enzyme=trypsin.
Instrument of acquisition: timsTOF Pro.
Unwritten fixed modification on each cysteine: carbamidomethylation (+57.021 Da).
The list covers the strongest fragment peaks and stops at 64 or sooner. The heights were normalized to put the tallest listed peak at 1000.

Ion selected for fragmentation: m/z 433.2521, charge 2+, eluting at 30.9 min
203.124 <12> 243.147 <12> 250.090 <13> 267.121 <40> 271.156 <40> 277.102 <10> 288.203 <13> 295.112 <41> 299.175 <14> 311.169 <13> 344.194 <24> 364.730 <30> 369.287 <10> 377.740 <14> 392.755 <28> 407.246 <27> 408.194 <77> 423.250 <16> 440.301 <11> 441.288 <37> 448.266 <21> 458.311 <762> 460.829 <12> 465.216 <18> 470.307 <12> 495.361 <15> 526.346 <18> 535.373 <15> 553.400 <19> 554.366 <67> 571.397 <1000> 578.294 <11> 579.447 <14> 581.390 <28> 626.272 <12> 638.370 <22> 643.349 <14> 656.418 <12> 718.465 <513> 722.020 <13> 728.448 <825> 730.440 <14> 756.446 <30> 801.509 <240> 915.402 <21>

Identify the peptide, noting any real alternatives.
M[Oxidation]FLGLLR - 0.99

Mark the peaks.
[(288.203, "y2"), (458.311, "y4"), (571.397, "y5"), (718.465, "y6"), (295.112, "b2"), (408.194, "b3"), (465.216, "b4"), (578.294, "b5"), (440.301, "y4-H2O"), (441.288, "y4-NH3"), (554.366, "y5-NH3"), (277.102, "b2-H2O"), (267.121, "a2")]

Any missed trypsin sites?
Missed sites: 0.

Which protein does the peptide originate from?
Succinate dehydrogenase [ubiquinone] cytochrome b small subunit (L914_20170, W2FR10), residues 130 to 136 (shared; other genes: 2).

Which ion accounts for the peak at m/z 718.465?
Assignment for m/z 718.465: y6, i.e. the last 6 residues (FLGLLR), charge 1+.

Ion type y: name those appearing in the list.
y2, y4, y5 and y6.